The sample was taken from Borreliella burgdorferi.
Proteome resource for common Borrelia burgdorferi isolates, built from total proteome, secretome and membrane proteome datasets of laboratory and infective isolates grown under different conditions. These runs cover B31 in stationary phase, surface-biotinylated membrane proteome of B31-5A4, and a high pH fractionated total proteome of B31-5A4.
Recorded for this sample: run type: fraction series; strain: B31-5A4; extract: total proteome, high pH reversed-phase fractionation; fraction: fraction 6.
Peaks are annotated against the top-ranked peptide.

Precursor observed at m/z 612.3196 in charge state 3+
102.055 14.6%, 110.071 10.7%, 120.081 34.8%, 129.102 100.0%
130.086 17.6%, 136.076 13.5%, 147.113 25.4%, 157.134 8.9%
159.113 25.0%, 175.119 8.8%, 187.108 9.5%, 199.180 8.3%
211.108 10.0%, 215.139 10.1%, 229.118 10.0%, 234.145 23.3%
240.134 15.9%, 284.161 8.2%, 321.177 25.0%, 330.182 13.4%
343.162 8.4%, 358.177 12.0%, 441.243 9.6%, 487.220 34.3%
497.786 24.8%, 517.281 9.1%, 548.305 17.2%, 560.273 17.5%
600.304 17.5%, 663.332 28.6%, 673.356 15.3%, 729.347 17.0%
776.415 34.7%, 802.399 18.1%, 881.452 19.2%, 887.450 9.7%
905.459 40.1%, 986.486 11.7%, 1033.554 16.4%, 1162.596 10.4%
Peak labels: -
Possible peptides: not identified
Measured neutral mass: 1833.937 Da